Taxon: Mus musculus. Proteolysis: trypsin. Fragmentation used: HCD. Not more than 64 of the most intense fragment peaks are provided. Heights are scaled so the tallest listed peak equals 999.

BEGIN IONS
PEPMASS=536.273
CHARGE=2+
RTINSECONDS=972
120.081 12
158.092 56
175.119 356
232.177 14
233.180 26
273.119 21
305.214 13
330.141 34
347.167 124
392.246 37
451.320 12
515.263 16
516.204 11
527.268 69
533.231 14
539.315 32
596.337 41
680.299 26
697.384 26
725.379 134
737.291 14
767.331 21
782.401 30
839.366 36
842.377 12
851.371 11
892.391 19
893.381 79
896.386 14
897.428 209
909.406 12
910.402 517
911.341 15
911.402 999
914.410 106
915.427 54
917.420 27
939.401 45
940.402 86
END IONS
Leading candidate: (tmtpro)-SFGEGDR
ID confidence: 0.99
Molecular formula: C39[13C]7H71N11[15N]2O16 | Monoisotopic mass: 1070.5317 Da | Intensity explained: 37% | Bonds covered: 6 of 6 | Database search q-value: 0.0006 | Protein's organism: Mus musculus | Cleavage: one end was not made by the enzyme | Order not shown by the fragments: none
Ions assigned:
imm(F): 120.08
y1-NH3: 158.09
y1: 175.12
y2-NH3: 273.12
intact tag: 305.21
y3-NH3: 330.14
y3: 347.17
b1: 392.25
y5-NH3: 516.20
precursor-H2O²⁺: 527.27
y5: 533.23
b2: 539.32
b3: 596.34
y6: 680.30
a4: 697.38
b4: 725.38
b5: 782.40
b6: 897.43